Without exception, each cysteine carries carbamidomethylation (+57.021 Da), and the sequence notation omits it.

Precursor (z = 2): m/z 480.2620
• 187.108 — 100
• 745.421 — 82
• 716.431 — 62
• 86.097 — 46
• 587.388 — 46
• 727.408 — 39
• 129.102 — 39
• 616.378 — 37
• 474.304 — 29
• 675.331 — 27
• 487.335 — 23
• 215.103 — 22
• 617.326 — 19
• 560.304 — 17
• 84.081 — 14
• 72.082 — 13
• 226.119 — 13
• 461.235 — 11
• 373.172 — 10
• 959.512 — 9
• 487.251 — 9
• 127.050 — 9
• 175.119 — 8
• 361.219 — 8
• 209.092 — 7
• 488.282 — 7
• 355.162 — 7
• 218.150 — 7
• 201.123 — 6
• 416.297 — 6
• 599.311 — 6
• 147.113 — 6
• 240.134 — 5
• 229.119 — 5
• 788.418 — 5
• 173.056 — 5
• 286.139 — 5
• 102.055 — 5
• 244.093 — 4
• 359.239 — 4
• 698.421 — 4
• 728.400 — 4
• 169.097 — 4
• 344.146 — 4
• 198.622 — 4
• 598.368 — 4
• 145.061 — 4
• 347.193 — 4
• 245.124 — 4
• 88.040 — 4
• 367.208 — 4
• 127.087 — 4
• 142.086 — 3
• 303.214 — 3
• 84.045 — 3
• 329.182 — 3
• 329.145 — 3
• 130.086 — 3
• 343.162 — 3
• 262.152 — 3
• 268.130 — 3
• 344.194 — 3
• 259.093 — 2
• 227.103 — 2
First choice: DVEEALRK (0.99)
Modifications: none; Elemental formula: C40H70N12O15; Matched intensity: 56%; Cleavages seen: 6 of 7; Protein: Aminopeptidase P family protein (FUT82_13130, A0A0B7GR24); Position in protein: 235-242; Neutral mass: 958.509 Da; Residues whose order the peaks leave open: D1-V2
Marked peaks:
m/z 72.082: imm. V
m/z 84.045: imm. E-H2O
m/z 84.081: imm. K-NH3
m/z 86.097: imm. L/I
m/z 88.040: a1
m/z 102.055: imm. E
m/z 129.102: y1-H2O
m/z 130.086: y1-NH3
m/z 147.113: y1
m/z 187.108: a2
m/z 201.123: VE-CO internal
m/z 215.103: b2
m/z 229.119: VE internal
m/z 259.093: EE internal
m/z 303.214: y2
m/z 344.146: b3
m/z 416.297: y3
m/z 487.335: y4
m/z 598.368: y5-H2O
m/z 616.378: y5
m/z 727.408: y6-H2O
m/z 728.400: y6-NH3
m/z 745.421: y6
m/z 959.512: parent
Apparently also in the isolation window: GDLDVNEAK/2 at m/z 480.74, with b2 173.056, y2 218.150, b3 286.139, y3 347.193, y4 461.235, y5 560.304, y6 675.331, y7 788.418

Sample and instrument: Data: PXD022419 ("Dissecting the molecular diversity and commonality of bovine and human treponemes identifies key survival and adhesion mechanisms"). Sample details: organism: Treponema phagedenis; material: cell pellet. The proteins were cleaved with trypsin. Data were collected on Q Exactive.